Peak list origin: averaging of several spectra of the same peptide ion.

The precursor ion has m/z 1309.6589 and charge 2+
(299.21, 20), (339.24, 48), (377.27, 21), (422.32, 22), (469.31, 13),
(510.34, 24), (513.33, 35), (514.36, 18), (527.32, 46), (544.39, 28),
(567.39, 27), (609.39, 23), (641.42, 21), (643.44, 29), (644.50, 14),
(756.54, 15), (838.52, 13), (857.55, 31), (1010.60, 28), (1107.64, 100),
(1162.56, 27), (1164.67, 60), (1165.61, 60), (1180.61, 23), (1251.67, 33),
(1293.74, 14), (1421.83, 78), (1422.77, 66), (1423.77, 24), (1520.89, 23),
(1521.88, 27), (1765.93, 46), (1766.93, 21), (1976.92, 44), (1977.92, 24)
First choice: VNGLQMPNPFVIGSGPPGTNYTVMK
Estimated confidence: probable
Other possibilities: n/a
Modifications: none
Calculated monoisotopic mass: 2617.3033 Da
Matched intensity: 48%
Ions assigned: 377.27 [y3] | 641.42 [y5] | 643.44 [b6] | 644.50 [b6 13C] | 838.52 [y7-H2O] | 1010.60 [y9] | 1107.64 [y10] | 1164.67 [y11] | 1180.61 [b11-NH3] | 1251.67 [y12] | 1293.74 [b12-NH3] | 1421.83 [y14] | 1422.77 [y14 13C] | 1520.89 [y15] | 1521.88 [y15 13C]

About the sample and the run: The sample under study is from Zea mays. How were the ions fragmented? By HCD. Fragment tolerance: 0.5 m/z.